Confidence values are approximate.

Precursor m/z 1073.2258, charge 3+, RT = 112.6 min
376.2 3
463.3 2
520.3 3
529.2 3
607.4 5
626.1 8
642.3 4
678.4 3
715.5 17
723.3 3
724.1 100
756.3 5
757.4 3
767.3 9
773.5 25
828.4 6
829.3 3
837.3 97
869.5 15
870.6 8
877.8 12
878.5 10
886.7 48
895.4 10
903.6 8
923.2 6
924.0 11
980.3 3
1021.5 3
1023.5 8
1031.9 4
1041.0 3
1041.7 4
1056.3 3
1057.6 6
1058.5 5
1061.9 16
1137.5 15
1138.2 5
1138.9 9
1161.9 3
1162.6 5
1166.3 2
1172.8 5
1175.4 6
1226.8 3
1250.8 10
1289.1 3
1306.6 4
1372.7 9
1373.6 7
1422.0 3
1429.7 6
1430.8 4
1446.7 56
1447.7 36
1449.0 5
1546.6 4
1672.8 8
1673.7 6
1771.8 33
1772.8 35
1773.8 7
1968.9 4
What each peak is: y1 (376.2) | y2 (463.3) | y3 (520.3) | b3 (529.2) | y4 (607.4) | y9++ (626.1) | b4 (642.3) | b12++ (715.5) | y11++ (724.1) | b5 (756.3) | b5 iso1 (757.4) | y5 (767.3) | y12++ (773.5) | b14++ (837.3) | b6 (869.5) | b6 iso1 (870.6) | b15-H2O++ or b15-NH3++ (877.8) | b15++ (886.7) | y6 (895.4) | y7 or y17++ (1023.5) | b18++ (1041.0) | b8 (1057.6) | b8 iso1 (1058.5) | y8 (1137.5) | b20++ (1162.6) | y22++ (1289.1) | b11 (1372.7) | b11 iso1 (1373.6) | b12 (1429.7) | b12 iso1 (1430.8) | y11 (1446.7) | y11 iso1 (1447.7) | b14 (1672.8) | b14 iso1 (1673.7) | b15 (1771.8) | b15 iso1 (1772.8)
Peptide: (tmt)-LGELNIGMDSLGNEVPVLNQQC(cam)SGSK(tmt)
Estimated probability: 99%
Modified residues: a TMT 6/10/11-plex tag on the N-terminus, carbamidomethylation on C22 and a TMT 6/10/11-plex tag on K26; Share of listed intensity explained: 80%; Bond coverage: 17 of 25; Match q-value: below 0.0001; Order not shown by the fragments: L1-E3, G7-M8, D9-L11, N13-E14, P16-V17, N19-Q20

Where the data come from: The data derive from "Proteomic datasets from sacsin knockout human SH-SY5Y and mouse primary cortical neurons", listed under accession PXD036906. The sample derives from Mus musculus. Proteolysis was carried out with trypsin. Fragmentation was carried out by CID. MS2 resolution: low (0.5 m/z tolerance).